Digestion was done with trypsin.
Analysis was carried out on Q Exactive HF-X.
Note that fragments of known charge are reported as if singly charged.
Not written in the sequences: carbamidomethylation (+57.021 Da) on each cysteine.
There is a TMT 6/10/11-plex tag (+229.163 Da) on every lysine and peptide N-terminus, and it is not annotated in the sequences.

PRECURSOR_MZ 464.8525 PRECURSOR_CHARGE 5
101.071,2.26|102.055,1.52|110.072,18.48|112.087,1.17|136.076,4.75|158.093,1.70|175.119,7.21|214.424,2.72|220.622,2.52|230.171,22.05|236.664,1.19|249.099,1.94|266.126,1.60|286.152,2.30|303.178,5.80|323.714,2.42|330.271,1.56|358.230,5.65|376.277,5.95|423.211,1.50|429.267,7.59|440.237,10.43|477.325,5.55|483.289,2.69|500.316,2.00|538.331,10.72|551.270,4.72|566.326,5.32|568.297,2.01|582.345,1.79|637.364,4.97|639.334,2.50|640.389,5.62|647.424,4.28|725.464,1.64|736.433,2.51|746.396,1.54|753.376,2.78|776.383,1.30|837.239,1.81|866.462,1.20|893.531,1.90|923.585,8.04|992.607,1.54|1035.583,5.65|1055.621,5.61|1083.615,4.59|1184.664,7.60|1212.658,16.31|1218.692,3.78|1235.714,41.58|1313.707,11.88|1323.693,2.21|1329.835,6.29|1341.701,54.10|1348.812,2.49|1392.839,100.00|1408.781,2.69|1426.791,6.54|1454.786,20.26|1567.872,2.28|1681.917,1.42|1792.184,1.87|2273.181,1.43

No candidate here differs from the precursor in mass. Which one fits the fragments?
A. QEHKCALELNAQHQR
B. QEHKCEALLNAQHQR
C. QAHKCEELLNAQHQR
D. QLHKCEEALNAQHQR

C - QAHKCEELLNAQHQR.

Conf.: very high
Matched peaks: 101.071 is imm(Q), 102.055 is imm(E), 110.072 is imm(H), 112.087 is imm(R-NH3), 158.093 is y1-NH3, 175.119 is y1, 220.622 is y3²⁺, 230.171 is whole tag, 266.126 is internal QH, 286.152 is y2-NH3, 303.178 is y2, 358.230 is b1, 423.211 is y3-NH3, 429.267 is b2, 440.237 is y3, 538.331 is a3, 551.270 is y4-NH3, 566.326 is b3, 568.297 is y4, 639.334 is y5, 753.376 is y6, 776.383 is internal KCEE, 866.462 is y7, 923.585 is b4, 1055.621 is a5, 1083.615 is b5, 1184.664 is a6, 1212.658 is b6, 1313.707 is a7, 1323.693 is b7-H2O, 1341.701 is b7, 1426.791 is a8, 1454.786 is b8, 1567.872 is b9, 1681.917 is b10